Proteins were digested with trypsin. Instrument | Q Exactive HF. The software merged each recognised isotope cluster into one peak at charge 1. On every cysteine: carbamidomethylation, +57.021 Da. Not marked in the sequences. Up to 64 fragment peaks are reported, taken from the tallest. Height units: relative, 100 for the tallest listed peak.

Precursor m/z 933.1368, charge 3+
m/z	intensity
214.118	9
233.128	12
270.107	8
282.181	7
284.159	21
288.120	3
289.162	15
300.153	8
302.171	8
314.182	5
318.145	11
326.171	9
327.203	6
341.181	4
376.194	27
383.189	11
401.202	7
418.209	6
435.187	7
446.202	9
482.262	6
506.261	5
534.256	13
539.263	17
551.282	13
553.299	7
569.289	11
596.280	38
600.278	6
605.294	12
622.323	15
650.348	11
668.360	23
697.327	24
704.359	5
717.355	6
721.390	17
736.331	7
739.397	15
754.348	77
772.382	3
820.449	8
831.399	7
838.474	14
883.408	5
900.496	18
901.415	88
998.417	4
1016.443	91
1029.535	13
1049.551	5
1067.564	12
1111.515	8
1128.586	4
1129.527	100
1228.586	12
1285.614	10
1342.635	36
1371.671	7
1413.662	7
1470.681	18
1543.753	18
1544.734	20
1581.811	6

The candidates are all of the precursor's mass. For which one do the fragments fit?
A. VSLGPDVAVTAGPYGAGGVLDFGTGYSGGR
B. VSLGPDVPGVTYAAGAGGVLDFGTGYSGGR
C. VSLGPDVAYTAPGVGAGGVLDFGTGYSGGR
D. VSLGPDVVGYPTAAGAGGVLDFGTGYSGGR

The peptide is VSLGPDVAVTAGPYGAGGVLDFGTGYSGGR (A). Looking at matched b and y ions, we get 19 for A, 16 for B, 17 for C and 16 for D.

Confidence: 90%
Fragment annotation: 1129.527 (y11) | 1016.443 (y10) | 901.415 (y9) | 754.348 (y8) | 596.280 (y6) | 1342.635 (y14) | 376.194 (y4) | 697.327 (y7) | 668.360 (b7) | 1470.681 (y16) | 721.390 (b8-H2O) | 539.263 (y5) | 739.397 (b8) | 289.162 (y3) | 838.474 (b9) | 551.282 (b6-H2O) | 1067.564 (b12) | 1228.586 (y12) | 650.348 (b7-H2O) | 383.189 (int. LGPD) | 318.145 (int. GPY) | 569.289 (b6) | 1285.614 (y13) | 446.202 (int. PYGAG) | 214.118 (int. GGV) | 820.449 (b9-H2O) | 1111.515 (y11-H2O) | 270.107 (int. GPD) | 282.181 (b3-H2O) | 736.331 (y8-H2O) | 1413.662 (y15) | 327.203 (int. GGVL) | 482.262 (int. PDVAV) | 883.408 (y9-H2O) | 1049.551 (b12-H2O)